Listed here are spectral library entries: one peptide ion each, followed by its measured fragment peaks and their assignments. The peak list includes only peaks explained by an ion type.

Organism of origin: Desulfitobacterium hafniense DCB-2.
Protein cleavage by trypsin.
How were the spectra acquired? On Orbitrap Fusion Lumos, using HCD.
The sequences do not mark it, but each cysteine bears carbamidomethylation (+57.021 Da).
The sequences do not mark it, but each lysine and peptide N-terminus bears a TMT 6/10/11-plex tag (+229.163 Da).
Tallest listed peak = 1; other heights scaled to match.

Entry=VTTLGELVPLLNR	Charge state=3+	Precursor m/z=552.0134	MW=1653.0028
n,m/z,intensidade,atribuição
1,102.056,0.04,imm. E
2,158.093,0.02,y1-NH3
3,175.120,0.10,y1
4,183.150,0.14,internal PL-CO
5,187.072,0.10,internal GE
6,197.130,0.02,internal VP
7,199.182,0.02,internal LL-CO
8,211.145,0.13,internal PL
9,215.141,0.02,internal TL
10,227.177,0.02,internal LL
11,228.136,0.02,internal LN
12,230.172,0.07,whole tag
13,272.137,0.06,y2-NH3
14,289.164,0.03,y2
15,300.157,0.03,internal LGE
16,301.246,0.03,a1
17,306.697,0.12,y5++
18,324.230,0.04,internal PLL
19,329.241,0.09,b1
20,385.222,0.05,y3-NH3
21,402.249,0.14,y3
22,430.289,0.06,b2
23,438.275,0.02,internal PLLN
24,498.307,0.01,y4-NH3
25,503.343,0.02,a3
26,513.327,0.07,b3-H2O
27,515.334,0.16,y4
28,531.338,0.23,b3
29,595.360,0.08,y5-NH3
30,612.387,1.00,y5
31,616.428,0.03,a4
32,626.413,0.03,b4-H2O
33,644.423,0.23,b4
34,701.445,0.31,b5
35,711.456,0.10,y6
36,802.493,0.17,a6
37,824.541,0.03,y7
38,830.488,0.93,b6
39,915.579,0.04,a7
40,943.573,0.24,b7
41,1010.606,0.01,y9
42,1042.641,0.02,b8
$$$$
Estimated confidence: very strong, 99%